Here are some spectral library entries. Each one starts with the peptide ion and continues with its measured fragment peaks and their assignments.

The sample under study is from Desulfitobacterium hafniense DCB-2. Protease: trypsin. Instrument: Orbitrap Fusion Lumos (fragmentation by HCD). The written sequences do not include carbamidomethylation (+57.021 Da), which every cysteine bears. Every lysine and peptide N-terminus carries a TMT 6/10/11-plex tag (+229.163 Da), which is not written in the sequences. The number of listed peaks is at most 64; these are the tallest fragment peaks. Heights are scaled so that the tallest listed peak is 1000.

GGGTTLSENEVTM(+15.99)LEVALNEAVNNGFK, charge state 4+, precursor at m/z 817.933
376.278	1000 y1
603.334	684 b5
716.419	564 b6
580.369	557 y3
230.172	544 whole tag
1175.580	491 b10
808.457	486 y5
803.450	407 b7
932.494	403 b8
588.294	402
178.254	333
523.348	311 y2
694.413	302 y4
244.094	291 int EN
249.092	273 int TM(+15.99)
505.322	228
791.430	223 y5-17
1046.537	215 b9
618.406	202
907.526	198 y6
978.561	196 y7
1274.650	193 b11
226.084	183 int EN-18
502.285	160 b4
1221.643	117 y9
261.129	117 int M(+15.99)L
688.424	116 a6
785.440	115 b7-18
243.135	114 int LE
800.478	114
1147.582	114 a10
961.533	113 y7-17
315.132	113 int NEA
491.220	107 int TM(+15.99)LE
774.406	98
167.083	95
890.499	93 y6-17
331.127	89 int SEN
183.114	89 int LS-18
217.083	88 int SE
362.177	86 int TM(+15.99)L
447.316	78
216.099	78 int GGT
171.114	77 int VA
585.325	76 b5-18
233.133	73 int M(+15.99)L-28
679.346	72
293.165	72
284.162	71
102.056	71 E immonium
230.179	70
559.307	70
178.248	68
772.480	68
214.054	66
775.455	66 a7
507.991	64
572.375	64
912.576	63
914.483	63 b8-18
201.125	62 int LS
575.342	61 a5
629.312	60
846.418	60
How sure: secure

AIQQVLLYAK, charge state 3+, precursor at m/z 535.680
670.417	1000 b4
610.384	682 y3
769.485	518 b5
447.319	517 y2
542.357	493 b3
723.469	337 y4
414.298	288 b2
376.282	271 y1
882.571	241 b6
136.077	192 Y immonium
271.682	159
335.712	146
836.553	146 y5
642.421	112 a4
101.072	88 Q immonium
741.490	84 a5
431.324	81
230.172	81 whole tag
280.196	79
559.384	71
230.178	70
385.247	63
240.100	54
249.162	52 int LY-28
199.182	48 int LL-28
301.210	47 b1
301.216	39
995.655	35 b7
386.302	29 a2
207.114	28 int YA-28
514.362	27 a3
371.249	24
227.177	22 int LL
257.685	20
183.114	20
178.255	19
854.575	19 a6
752.459	18 b5-17
200.141	17
669.414	15
294.147	15
362.736	14
277.157	14 int LY
626.426	13
865.544	12 b6-17
257.126	12 int QQ
193.656	12
653.390	12 b4-17
452.254	11
935.623	11 y6
446.317	11
235.110	11 int YA
609.381	10
173.151	10
176.167	10
How sure: secure

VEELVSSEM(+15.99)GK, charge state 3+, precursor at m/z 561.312
587.329	1000 b3
700.414	987 b4
433.301	776 y2
516.339	324 y3-64
799.483	252 b5
230.172	242 whole tag
458.286	199 b2
580.338	175 y3
672.419	158 a4
559.335	155 a3
819.448	145 y6-64
258.673	144 y3-64(2+)
376.280	130 y1
645.383	102 y4-64
329.242	96 b1
868.506	92 b6-18
732.416	91 y5-64
886.516	89 b6
195.078	81
627.373	65
102.056	65 E immonium
430.291	64 a2
301.247	63 a1
489.316	58
955.538	52 b7-18
771.489	48 a5
443.286	48
259.077	45 int EM(+15.99)-18
290.673	45 y3(2+)
314.190	43
783.427	43
709.382	41 y4
189.089	41 int SE-28
317.205	41
286.106	40 int SSE-18
167.083	39
448.301	39
883.447	38 y6
217.084	35 int SE
157.062	35 int SS-18
199.073	31 int SE-18
796.415	28 y5
937.527	28
801.437	26
213.089	26
339.696	25
366.712	25
277.088	25 int EM(+15.99)
147.078	22 int SS-28
691.371	22 y4-18
175.073	21 int SS
714.404	20
268.095	19
410.228	17
847.426	17
304.117	17 int SSE
973.549	16 b7
187.109	16 int VS
858.521	16 a6
682.404	16 b4-18
169.099	15 int VS-18
240.100	15
402.295	15
414.296	15
How sure: secure

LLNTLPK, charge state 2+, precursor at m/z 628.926
473.332	1000 y2
230.171	961 whole tag
343.257	427 b1
671.433	344 b4
784.518	279 b5
315.261	272 a1
570.385	263 b3
456.341	221 b2
376.278	164 y1
1099.715	158
914.593	127 y6
643.438	124 a4
1098.718	106
801.509	104 y5
1101.724	100
178.254	99
586.417	98 y3
756.523	92 a5
653.423	86 b4-18
687.466	58 y4
620.413	58 prec-17(2+)
428.346	57 a2
647.376	55
766.507	54 b5-18
188.161	52
329.184	49 int LNT
186.154	43
315.205	41
176.161	40
173.150	39
230.177	38
120.081	37
740.493	37
311.173	37 int LNT-18
1027.678	37
228.135	36 int LN
558.349	36
420.247	34
542.390	33 a3
1082.691	33
712.497	30
483.259	29
319.212	29
263.193	29
619.921	28 prec-18(2+)
216.099	27 int NT
318.215	26
247.198	26
606.911	24
316.202	24
198.088	23 int NT-18
1084.701	22
730.413	20
424.258	20
528.339	20
899.582	20
489.363	19
590.353	18
175.157	18
175.120	18
1081.695	18
342.273	18
925.563	18
430.289	17
How sure: secure